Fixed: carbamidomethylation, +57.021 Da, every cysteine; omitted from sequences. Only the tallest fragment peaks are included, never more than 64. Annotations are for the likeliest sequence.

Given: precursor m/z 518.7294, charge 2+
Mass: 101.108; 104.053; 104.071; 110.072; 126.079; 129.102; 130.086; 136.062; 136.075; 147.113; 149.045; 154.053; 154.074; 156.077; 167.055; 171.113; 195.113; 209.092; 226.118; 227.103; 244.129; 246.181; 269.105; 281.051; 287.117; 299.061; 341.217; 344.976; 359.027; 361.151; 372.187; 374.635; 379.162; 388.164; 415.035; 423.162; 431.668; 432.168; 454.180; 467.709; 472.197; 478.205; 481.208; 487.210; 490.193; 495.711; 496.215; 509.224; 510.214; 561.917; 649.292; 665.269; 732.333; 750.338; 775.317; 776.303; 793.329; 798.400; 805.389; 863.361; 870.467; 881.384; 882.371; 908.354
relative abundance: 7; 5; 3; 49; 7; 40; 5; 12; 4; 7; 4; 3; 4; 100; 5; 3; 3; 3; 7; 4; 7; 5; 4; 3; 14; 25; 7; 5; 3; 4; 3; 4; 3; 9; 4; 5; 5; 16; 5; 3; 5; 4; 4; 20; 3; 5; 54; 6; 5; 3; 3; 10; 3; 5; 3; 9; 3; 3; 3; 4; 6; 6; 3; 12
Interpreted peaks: 101.108 a1 | 104.053 Imm-M | 110.072 Imm-H | 136.075 Imm-Y | 156.077 y1 | 226.118 b2-H2O | 227.103 b2-NH3 | 244.129 b2 | 269.105 y2-H2O | 287.117 y2 | 372.187 b3 | 379.162 int GGYT | 388.164 y3 | 510.214 precursor-NH3++ | 649.292 b6 | 665.269 y6 | 732.333 b7-H2O | 750.338 b7 | 775.317 y7-H2O | 776.303 y7-NH3 | 793.329 y7 | 881.384 b8 | 908.354 y8
Putative peptide: KDQGGYTMH - 0.99
Modified residues: none
Elemental formula: C43H65N13O15S
Monoisotopic mass: 1035.4444 Da
Matched intensity: 46%
Source protein: Microtubule-associated protein tau (MAPT, P10636)
Organism: Homo sapiens
Observed mass: 1035.444 Da
Specificity: one end was not made by the enzyme
Order taken from the database: G4-Y6

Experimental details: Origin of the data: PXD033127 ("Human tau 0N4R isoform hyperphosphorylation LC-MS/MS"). The sample was sourced from Homo sapiens. Peptides were produced with trypsin as the protease. Source instrument: Q Exactive.